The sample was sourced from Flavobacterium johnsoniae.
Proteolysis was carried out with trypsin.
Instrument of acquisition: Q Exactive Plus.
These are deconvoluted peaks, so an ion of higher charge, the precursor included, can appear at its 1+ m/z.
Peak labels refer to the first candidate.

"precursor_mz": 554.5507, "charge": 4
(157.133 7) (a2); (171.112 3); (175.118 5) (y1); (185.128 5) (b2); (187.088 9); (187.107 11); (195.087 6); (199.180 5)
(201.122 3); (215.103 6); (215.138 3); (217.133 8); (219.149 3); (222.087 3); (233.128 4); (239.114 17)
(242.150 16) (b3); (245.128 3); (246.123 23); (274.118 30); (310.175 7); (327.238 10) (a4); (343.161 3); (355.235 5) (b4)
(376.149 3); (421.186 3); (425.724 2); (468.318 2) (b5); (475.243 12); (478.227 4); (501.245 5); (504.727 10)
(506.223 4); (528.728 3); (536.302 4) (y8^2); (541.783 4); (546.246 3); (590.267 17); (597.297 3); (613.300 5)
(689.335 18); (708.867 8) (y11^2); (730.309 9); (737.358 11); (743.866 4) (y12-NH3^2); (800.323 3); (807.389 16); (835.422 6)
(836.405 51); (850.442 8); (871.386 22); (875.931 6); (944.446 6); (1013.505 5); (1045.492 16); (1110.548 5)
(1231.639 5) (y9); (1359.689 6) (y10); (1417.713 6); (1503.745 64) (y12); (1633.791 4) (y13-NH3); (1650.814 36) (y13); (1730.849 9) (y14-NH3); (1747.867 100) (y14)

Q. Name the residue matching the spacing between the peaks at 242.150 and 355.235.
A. Gap: 113.085 | Match: leucine or isoleucine (L/I) | Residue mass: 113.084

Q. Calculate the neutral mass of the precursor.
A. Using (m/z − 1.00728) × 4, the mass is 2214.174 Da.

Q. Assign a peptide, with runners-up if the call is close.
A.
1) IAGLIPFSGQC[+57.0215]ITHFEIRR (very strong)

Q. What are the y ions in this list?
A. y1, y8, y9, y10, y11, y12, y13 and y14.